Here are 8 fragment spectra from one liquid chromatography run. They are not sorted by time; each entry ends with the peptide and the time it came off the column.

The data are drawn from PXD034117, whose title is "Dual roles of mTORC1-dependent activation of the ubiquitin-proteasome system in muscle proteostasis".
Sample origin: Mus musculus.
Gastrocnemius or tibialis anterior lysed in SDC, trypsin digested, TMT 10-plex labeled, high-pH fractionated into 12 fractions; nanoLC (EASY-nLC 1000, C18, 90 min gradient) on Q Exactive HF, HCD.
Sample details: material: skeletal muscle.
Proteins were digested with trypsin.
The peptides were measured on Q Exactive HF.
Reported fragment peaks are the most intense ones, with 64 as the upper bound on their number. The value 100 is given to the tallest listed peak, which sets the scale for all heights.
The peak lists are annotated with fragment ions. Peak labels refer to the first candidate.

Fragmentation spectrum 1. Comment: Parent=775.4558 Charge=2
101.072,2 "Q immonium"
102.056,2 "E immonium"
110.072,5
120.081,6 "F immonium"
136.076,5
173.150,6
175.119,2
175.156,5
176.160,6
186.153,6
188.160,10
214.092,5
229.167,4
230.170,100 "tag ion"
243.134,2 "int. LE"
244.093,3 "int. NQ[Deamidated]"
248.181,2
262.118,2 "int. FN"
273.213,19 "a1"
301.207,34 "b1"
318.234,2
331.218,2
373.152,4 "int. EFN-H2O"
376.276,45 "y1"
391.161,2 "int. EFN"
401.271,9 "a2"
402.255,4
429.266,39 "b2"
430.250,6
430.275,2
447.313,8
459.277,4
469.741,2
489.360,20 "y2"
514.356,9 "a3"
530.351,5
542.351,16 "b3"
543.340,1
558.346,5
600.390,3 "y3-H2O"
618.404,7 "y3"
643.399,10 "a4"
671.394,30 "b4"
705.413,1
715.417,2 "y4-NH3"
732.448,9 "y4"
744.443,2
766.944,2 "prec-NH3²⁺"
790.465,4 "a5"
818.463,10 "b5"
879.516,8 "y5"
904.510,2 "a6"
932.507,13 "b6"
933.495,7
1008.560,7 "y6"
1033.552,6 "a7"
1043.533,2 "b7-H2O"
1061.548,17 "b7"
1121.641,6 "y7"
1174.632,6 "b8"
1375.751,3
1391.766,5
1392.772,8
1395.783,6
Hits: {"[TMT6plex]-AQLEFNQ[Deamidated]IK[TMT6plex]": "near certain"}
Retention time: 59.0 min

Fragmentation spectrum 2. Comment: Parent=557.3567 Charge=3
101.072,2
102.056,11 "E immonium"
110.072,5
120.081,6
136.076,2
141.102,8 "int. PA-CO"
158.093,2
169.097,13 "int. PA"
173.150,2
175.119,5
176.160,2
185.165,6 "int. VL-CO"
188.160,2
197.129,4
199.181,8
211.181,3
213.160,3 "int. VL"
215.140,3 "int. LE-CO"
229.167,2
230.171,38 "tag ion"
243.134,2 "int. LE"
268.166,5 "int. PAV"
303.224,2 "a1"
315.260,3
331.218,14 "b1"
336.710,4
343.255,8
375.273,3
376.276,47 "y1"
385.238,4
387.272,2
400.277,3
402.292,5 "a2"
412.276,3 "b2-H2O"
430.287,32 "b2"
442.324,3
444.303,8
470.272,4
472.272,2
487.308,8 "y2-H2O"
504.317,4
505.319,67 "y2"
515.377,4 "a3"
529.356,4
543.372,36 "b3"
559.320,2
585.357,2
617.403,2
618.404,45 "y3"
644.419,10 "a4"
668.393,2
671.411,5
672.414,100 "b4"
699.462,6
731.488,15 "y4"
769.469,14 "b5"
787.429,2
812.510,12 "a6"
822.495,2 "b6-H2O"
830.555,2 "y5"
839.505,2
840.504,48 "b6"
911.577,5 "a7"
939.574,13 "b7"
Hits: {"[TMT6plex]-TVLEPAVIIEK[TMT6plex]": "near certain"}
Retention time: 74.1 min

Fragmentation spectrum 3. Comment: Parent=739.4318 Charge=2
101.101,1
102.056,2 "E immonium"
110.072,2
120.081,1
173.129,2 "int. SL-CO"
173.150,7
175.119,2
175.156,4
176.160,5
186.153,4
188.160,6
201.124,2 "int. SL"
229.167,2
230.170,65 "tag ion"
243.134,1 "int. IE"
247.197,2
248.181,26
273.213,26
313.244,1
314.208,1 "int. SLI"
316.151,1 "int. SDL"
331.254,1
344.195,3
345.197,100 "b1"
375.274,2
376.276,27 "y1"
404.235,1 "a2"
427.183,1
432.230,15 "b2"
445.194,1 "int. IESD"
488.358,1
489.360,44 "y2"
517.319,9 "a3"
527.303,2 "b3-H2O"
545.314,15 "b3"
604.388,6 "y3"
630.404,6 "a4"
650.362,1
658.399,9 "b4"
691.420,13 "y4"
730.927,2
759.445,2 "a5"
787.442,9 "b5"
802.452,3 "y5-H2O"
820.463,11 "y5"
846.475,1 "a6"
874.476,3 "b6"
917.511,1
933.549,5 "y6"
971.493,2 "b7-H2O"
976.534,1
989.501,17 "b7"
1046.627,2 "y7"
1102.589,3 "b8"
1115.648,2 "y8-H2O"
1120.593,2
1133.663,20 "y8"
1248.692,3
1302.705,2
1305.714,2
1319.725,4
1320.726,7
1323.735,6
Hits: {"[TMT6plex]-N[Deamidated]SLIESDLK[TMT6plex]": "near certain"}
Retention time: 55.1 min

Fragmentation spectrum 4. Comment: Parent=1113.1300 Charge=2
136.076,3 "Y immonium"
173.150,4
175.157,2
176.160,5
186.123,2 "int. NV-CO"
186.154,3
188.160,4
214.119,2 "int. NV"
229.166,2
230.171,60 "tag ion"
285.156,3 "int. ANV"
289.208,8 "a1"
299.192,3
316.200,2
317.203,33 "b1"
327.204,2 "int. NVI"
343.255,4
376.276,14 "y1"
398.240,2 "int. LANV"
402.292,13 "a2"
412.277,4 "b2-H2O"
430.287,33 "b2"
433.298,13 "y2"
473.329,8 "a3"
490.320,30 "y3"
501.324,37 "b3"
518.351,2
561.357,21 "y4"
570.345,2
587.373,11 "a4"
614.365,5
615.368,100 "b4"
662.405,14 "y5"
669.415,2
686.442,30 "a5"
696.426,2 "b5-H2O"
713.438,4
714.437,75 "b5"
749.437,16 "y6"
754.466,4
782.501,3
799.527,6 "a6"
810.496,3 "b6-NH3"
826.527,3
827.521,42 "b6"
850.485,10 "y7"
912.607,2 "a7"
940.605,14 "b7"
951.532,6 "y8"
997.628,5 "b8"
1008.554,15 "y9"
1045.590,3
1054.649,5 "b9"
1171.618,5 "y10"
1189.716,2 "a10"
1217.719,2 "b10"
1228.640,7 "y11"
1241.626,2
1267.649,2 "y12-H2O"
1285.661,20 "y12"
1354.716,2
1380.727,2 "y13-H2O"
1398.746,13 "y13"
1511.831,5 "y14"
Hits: {"[TMT6plex]-SLANVILGGYGTTSTAGGK[TMT6plex]": "near certain"}
Retention time: 75.3 min

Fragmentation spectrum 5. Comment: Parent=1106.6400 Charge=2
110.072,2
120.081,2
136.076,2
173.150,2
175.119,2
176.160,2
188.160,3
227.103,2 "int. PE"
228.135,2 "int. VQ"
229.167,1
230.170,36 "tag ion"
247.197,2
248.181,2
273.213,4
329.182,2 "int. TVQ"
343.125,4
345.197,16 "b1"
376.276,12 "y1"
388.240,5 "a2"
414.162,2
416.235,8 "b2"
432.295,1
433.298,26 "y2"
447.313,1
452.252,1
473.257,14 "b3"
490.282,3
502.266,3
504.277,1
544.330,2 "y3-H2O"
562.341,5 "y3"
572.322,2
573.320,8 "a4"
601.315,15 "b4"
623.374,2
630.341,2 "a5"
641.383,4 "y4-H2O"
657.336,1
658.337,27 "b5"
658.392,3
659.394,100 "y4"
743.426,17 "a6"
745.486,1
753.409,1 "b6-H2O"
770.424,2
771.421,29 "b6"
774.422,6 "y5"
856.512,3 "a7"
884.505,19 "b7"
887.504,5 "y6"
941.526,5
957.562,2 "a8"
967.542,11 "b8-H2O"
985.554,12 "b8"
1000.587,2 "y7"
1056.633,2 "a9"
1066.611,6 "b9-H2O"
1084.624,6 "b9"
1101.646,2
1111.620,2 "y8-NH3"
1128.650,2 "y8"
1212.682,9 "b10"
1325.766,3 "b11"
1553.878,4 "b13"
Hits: {"[TMT6plex]-DAGQGLLTVQILDPEGK[TMT6plex]": "near certain"}
Retention time: 83.3 min

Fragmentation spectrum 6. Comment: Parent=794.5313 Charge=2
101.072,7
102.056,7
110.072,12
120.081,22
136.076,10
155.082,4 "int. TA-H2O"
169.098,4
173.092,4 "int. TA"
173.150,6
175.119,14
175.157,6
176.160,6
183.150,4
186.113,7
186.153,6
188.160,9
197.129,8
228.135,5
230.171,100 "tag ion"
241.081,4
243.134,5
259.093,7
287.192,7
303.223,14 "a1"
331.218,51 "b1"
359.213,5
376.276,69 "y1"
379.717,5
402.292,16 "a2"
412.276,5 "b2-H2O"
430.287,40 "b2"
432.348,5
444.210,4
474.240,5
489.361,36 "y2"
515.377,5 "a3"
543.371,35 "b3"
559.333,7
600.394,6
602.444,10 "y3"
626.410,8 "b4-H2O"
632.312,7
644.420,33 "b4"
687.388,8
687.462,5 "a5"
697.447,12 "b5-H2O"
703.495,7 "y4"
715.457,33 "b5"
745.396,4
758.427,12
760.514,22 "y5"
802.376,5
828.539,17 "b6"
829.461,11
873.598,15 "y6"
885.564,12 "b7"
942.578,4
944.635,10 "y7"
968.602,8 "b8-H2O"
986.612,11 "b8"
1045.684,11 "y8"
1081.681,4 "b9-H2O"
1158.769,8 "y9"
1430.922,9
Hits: {"[TMT6plex]-TVLTALGTILK[TMT6plex]": "near certain"}
Retention time: 92.6 min

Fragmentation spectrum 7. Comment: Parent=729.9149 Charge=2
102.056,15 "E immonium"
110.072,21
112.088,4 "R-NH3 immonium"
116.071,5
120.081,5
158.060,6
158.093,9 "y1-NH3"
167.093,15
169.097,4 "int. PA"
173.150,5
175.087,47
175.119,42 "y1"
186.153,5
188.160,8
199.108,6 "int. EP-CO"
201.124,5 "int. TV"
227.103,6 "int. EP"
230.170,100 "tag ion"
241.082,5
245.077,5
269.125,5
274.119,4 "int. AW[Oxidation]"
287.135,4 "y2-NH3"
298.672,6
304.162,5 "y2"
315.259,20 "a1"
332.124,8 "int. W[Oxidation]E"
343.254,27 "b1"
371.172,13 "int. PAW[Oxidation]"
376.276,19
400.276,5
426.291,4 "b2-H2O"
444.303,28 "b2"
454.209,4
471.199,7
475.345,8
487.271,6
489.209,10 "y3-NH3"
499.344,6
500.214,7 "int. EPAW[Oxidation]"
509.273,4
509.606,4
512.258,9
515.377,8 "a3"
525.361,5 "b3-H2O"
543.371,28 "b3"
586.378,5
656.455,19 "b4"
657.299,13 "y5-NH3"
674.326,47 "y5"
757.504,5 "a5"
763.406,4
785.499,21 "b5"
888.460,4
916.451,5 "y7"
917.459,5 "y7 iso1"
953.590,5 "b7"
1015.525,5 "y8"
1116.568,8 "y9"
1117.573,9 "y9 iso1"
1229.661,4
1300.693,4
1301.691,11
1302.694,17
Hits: {"[TMT6plex]-LTVIEPAW[Oxidation]ER": "very likely"}
Retention time: 63.8 min

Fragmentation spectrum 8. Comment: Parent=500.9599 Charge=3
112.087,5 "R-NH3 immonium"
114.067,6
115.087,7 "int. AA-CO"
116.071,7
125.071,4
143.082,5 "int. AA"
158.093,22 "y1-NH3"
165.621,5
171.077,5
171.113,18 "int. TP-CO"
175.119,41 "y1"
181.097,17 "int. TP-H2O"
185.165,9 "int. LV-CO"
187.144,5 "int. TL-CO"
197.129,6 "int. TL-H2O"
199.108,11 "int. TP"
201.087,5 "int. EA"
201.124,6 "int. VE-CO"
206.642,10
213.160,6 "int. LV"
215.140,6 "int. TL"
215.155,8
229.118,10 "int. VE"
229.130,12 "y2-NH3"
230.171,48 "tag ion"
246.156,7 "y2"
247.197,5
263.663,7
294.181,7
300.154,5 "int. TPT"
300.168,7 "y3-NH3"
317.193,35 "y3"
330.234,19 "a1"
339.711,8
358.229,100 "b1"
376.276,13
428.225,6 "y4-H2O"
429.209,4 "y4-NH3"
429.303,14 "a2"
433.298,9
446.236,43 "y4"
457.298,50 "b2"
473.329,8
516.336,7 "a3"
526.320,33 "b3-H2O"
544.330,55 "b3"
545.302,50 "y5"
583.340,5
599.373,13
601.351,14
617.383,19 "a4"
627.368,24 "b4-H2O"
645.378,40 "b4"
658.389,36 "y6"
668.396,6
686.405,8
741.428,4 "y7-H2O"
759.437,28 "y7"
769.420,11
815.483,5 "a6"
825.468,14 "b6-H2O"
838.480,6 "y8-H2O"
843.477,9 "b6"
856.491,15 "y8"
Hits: {"[TMT6plex]-QVSTPTLVEAAR": "near certain"}
Retention time: 46.2 min